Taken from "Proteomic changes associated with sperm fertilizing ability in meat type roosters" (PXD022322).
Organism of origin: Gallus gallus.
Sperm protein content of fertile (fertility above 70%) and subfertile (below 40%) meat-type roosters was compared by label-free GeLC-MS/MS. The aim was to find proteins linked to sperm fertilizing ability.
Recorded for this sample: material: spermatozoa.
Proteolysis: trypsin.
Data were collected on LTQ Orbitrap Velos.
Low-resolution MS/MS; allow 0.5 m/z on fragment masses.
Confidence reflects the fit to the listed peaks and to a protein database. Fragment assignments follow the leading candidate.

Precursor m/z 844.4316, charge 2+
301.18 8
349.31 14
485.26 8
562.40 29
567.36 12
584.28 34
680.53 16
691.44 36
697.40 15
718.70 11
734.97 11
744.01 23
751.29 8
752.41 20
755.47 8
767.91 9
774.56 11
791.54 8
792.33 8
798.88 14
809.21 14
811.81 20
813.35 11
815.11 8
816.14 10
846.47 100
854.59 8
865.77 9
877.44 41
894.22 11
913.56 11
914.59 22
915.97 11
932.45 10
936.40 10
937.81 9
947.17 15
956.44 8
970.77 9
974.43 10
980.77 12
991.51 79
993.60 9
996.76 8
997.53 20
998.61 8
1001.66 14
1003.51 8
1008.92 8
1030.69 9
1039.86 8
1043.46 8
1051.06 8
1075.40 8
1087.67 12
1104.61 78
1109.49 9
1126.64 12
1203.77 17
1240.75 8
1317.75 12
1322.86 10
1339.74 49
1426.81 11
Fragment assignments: 349.31 [y3 +SSR] | 562.40 [y5 +NV] | 691.44 [y6 +E] | 877.44 [y7 +W] | 991.51 [y8 +N] | 1104.61 [y9 +I] | 1203.77 [y10 +V] | 1317.75 [y11 +N] | 752.41 [y12++ +W] | 809.21 [y13++ +I] | 485.26 [b4] | 584.28 [b5 +V] | 697.40 [b6 +I] | 997.53 [b8 +NW] | 1126.64 [b9 +E] | 1240.75 [b10 +N] | 1339.74 [b11 +V] | 1426.81 [b12 +S] | 567.36 [b5-NH3] | 680.53 [b6-NH3] | 998.61 [b8 M+1]
Possible identities:
1. AIWNVINWENVSSR (confidence 0.99)
Modifications: none
Chemical formula: C76H114N22O22
Monoisotopic mass: 1686.8478 Da
Precursor error: +0.5 ppm
Matched intensity: 50%
Bonds covered: 12 of 13
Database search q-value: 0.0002
Observed mass: 1686.849 Da
Stretches of unproven order: S13-R14